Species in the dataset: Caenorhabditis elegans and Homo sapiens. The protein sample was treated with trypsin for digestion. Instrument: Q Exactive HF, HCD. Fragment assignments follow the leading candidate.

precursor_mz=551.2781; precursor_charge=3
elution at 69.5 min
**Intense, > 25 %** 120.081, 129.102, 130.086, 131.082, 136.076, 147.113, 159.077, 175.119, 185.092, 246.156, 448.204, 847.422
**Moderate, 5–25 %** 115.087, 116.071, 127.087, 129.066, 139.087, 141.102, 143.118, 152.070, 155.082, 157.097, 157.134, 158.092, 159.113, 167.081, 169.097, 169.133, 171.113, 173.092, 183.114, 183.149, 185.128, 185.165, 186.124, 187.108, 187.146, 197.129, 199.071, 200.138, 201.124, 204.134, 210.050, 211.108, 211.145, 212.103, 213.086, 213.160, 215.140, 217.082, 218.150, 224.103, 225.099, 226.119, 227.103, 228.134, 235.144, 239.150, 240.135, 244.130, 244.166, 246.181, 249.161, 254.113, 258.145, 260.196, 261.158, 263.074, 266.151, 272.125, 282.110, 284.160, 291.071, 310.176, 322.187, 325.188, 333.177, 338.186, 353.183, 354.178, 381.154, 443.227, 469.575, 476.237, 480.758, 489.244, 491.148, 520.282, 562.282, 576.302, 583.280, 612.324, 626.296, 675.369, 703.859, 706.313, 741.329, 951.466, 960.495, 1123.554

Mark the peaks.
m/z 129.102: y1-H2O
m/z 130.086: y1-NH3
m/z 131.082: a2
m/z 136.076: imm Y
m/z 147.113: y1
m/z 159.077: b2
m/z 254.113: internal SPS-H2O
m/z 258.145: y2-H2O
m/z 266.151: internal PSV-H2O
m/z 272.125: internal SPS
m/z 284.160: internal PSV
m/z 333.177: y3
m/z 338.186: y6++
m/z 448.204: y4
m/z 469.575: y13+++
m/z 480.758: y9++
m/z 562.282: y10++
m/z 576.302: y5
m/z 675.369: y6
m/z 703.859: y13++
m/z 847.422: y8
m/z 960.495: y9
m/z 1123.554: y10

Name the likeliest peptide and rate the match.
SASPSVYLGDVKN[Deamidated]GEK
Chance of being right: 0.99
Alternative assignments: n/a